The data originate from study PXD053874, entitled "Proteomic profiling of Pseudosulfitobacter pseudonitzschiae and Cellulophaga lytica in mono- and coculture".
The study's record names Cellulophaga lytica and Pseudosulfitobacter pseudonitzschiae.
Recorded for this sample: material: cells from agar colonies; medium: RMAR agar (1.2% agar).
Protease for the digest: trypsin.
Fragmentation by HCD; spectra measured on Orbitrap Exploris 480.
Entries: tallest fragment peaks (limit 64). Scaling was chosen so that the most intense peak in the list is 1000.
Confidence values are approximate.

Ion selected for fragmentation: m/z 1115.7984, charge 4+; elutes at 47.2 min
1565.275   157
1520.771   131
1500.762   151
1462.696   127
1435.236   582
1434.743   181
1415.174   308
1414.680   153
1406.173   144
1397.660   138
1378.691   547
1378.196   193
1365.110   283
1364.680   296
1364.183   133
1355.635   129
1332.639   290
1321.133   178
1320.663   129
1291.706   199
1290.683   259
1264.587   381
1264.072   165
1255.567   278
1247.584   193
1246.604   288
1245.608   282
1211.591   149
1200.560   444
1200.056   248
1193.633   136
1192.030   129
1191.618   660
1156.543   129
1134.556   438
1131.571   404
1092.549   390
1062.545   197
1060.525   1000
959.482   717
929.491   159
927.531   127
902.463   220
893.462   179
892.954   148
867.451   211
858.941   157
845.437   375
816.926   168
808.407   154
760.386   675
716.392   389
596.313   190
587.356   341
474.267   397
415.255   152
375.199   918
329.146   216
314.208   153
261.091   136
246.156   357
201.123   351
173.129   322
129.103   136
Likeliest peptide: TVLTQEKEYVVNDLTSLQSEYDKAIMESNATNEELVEAR
Confidence: 0.99
Monoisotopic mass: 4459.1588 Da
Bonds covered: 26 of 38
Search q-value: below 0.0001
Species: Cellulophaga lytica
Neutral mass: 4459.164 Da
Stretches of unproven order: T1-V2, Q5-E8, N12-D13, S16-L17, E20-A24, M26-E27, A38-R39
Fragment annotation: [(173.13, "a2"), (201.12, "b2"), (246.16, "y2"), (261.09, "internal ME"), (314.21, "b3"), (329.15, "internal VND"), (375.20, "y3"), (415.26, "b4"), (474.27, "y4"), (587.36, "y5"), (596.31, "b10^2"), (716.39, "y6"), (760.39, "b13^2"), (808.41, "b14-17^2"), (816.93, "b14^2"), (845.44, "y7"), (858.94, "b15-17^2"), (867.45, "b15^2"), (902.46, "b16-17^2"), (929.49, "b8"), (959.48, "y8"), (1060.53, "y9"), (1092.55, "b9"), (1131.57, "y10"), (1156.54, "y20^2"), (1191.62, "b10"), (1200.06, "y21^2"), (1200.56, "y21^2 M+1"), (1245.61, "y11"), (1246.60, "y11 M+1"), (1255.57, "y22-17^2"), (1264.07, "y22^2"), (1290.68, "b11"), (1332.64, "y12"), (1355.64, "y24-17^2"), (1378.20, "b24^2"), (1378.69, "b24^2 M+1"), (1406.17, "y25-17^2"), (1414.68, "y25^2"), (1415.17, "y25^2 M+1"), (1434.74, "b25^2"), (1435.24, "b25^2 M+1"), (1462.70, "y26-17^2")]